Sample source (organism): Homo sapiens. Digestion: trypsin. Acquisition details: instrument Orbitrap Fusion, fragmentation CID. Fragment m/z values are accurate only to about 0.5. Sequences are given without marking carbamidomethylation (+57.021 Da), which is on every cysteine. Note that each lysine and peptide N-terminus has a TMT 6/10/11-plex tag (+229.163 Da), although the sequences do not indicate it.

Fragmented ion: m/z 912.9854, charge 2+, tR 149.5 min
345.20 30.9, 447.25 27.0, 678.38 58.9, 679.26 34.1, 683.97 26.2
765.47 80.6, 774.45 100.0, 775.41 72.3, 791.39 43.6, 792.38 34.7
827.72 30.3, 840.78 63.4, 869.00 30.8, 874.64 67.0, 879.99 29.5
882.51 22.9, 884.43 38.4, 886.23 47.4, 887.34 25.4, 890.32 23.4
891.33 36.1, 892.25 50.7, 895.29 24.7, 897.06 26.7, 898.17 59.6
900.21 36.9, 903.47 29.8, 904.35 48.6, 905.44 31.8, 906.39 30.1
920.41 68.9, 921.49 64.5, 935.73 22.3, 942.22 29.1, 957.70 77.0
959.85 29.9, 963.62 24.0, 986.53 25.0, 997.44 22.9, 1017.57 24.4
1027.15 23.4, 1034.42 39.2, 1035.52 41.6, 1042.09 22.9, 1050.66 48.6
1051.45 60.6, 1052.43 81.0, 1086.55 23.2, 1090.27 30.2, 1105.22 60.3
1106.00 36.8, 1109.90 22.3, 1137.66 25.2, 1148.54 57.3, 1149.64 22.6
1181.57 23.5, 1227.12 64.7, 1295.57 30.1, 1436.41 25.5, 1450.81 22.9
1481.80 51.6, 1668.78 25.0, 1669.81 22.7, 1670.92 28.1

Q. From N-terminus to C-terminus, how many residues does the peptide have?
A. Residue count: 11.

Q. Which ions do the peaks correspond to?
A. 447.25 y2+ | 774.45 y5+ | 905.44 y6+ | 1034.42 y7+ | 345.20 b1+ | 678.38 b3+ | 791.39 b4+ | 920.41 b5+ | 1051.45 b6+ | 1148.54 b7+ | 1017.57 y7-NH3+ | 679.26 b3+ 13C | 1149.64 b7+ 13C

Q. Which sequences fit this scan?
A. DWFIEMPTEAK, firm, 99%

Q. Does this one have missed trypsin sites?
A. None were missed.